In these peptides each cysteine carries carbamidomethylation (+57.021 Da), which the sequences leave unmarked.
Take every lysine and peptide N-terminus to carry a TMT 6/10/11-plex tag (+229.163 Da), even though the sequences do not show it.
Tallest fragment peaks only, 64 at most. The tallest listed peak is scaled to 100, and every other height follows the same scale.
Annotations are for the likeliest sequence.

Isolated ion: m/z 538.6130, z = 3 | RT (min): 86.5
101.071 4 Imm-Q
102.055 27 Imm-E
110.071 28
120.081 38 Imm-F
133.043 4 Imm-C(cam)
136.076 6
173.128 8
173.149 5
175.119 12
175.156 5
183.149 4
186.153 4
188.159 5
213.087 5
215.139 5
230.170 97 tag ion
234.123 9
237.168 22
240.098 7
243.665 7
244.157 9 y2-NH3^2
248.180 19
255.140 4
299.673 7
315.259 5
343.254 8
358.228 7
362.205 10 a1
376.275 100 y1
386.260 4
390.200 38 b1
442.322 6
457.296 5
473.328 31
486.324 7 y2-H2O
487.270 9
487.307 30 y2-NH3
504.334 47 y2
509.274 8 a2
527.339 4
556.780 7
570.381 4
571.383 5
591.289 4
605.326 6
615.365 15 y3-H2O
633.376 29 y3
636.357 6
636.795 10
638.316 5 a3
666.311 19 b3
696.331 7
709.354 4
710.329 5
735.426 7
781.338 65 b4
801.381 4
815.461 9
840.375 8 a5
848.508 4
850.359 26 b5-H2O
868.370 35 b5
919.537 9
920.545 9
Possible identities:
1. CFEDSLEQK (prob. 99%)
Modified residues: only the fixed ones; Chemical formula: C64[13C]8H114N14[15N]2O23S; Monoisotopic mass: 1612.8173 Da; Precursor mass error: -0.1 ppm; Explained intensity: 65%; Cleavages seen: 7 of 8; From protein: Reticulon-4 (Rtn4, Q99P72); Residues: 404-412; Order not fixed by the main ion series: F2-E3

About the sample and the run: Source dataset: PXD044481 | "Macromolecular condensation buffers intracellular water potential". This one is from Mus musculus. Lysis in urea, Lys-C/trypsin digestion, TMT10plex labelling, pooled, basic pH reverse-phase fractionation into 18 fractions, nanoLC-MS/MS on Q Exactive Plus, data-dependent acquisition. Sample details: material: primary lung fibroblasts; tmt channels: control, hypoosmotic, hyperosmotic, low temperature, high temperature (duplicates) mixed in one run. Protease for the digest: trypsin. Which fragmentation method? HCD.